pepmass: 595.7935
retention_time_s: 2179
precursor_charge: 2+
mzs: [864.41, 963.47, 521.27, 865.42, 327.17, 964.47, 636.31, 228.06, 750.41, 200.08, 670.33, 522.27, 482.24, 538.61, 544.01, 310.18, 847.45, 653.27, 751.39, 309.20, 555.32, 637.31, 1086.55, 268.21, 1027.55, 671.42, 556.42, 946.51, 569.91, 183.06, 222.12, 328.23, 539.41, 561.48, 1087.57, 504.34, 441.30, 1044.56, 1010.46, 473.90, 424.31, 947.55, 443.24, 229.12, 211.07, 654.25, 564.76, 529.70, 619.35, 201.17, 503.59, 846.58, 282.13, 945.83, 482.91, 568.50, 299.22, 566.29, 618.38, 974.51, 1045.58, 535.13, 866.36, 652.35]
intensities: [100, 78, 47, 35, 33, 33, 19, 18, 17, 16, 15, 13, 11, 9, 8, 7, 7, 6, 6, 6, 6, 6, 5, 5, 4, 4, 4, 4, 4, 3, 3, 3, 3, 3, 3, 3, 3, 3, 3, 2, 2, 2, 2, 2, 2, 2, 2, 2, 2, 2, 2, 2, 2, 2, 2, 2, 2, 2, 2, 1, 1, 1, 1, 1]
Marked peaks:
521.27  y4
636.31  y5 +D
750.41  y6 +N
864.41  y7 +N
963.47  y8 +V
482.24  y8^2
538.61  y9^2 +L
228.06  b2 +NL
327.17  b3 +V
441.30  b4 +N
555.32  b5 +N
670.33  b6 +D
1044.56  b9 +PNY
504.34  y4-NH3
847.45  y7-NH3
946.51  y8-NH3
211.07  b2-NH3
309.20  b3-H2O
652.35  b6-H2O
653.27  b6-NH3
1027.55  b9-NH3
200.08  a2
299.22  a3
522.27  y4 M+1
637.31  y5 M+1
654.25  b6-NH3 M+1
671.42  b6 M+1
751.39  y6 M+1
865.42  y7 M+1
947.55  y8-NH3 M+1
964.47  y8 M+1
1045.58  b9 M+1
Plausible peptides: {"NLVNNDPNYK": "99%"}
Modifications: none | Chemical formula: C51H79N15O18 | Monoisotopic mass: 1189.5728 Da | Backbone bonds with an ion: 7 of 9 | Protein: Uncharacterized protein (mhp493, Q600G2) | Neutral mass: 1189.572 Da | Cleavage: one end was not made by the enzyme | Residues whose order the peaks leave open: P7-Y9

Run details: The study covers Mesomycoplasma hyopneumoniae 232 and Mycoplasma feriruminatoris. Experimental condition: strain: 232; material: cells; medium: Hayflick medium without glucose with 0.5% sodium pyruvate; time: 48 h growth. Digestion of the proteins employed trypsin. Instrument: LTQ Orbitrap Velos; fragmentation: CID. Fragment m/z values are accurate only to about 0.5.